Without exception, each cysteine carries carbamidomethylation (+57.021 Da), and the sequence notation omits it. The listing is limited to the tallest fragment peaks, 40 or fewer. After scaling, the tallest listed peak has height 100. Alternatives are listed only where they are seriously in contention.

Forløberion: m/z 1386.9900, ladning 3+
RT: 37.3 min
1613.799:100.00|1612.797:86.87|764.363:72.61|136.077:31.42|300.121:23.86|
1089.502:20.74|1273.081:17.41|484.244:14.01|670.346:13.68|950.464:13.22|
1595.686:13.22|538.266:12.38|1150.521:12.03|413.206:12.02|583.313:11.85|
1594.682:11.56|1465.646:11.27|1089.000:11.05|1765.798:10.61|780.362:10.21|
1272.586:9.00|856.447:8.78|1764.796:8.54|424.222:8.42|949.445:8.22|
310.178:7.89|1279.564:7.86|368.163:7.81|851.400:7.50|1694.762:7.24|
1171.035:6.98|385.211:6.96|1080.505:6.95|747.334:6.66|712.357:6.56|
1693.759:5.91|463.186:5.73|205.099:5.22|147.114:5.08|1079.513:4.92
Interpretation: ELTKN[Deamidated]QVSLTCLVKGFYPSDIAVEWESNGQPENNYK - speculative; alternatively ELTKNQVSLTCLVKGFYPSDIAVEWESNGQPENNYK with an M+1 precursor - speculative; alternatively ELTKNQ[Deamidated]VSLTCLVKGFYPSDIAVEWESNGQPENNYK - speculative
Observed mass: 4157.948 Da
Interpreted peaks, taking the likeliest candidate: immonium Y at 136.077, y1+ at 147.114, internal PSD at 300.121, y2+ at 310.178, internal GFY at 368.163, internal PSDI at 413.206, y3+ at 424.222, internal YPSD at 463.186, internal PSDIA at 484.244, y4+ at 538.266, internal PSDIAV at 583.313, y6-NH3+ at 747.334, y6+ at 764.363, y8+ at 949.445, y19++ at 1089.000, y19++ iso1 at 1089.502, y10+ at 1150.521, y22++ at 1272.586, y22++ iso1 at 1273.081, y11+ at 1279.564, y12+ at 1465.646, y13+ at 1594.682, y13+ iso1 at 1595.686, y14+ at 1693.759, y14+ iso1 at 1694.762, y15+ at 1764.796, y15+ iso1 at 1765.798

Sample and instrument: Biological source: Homo sapiens. Sample conditions: material: blood plasma; clinical group: obesity; extract: undepleted plasma digest. Peptides were fragmented with HCD.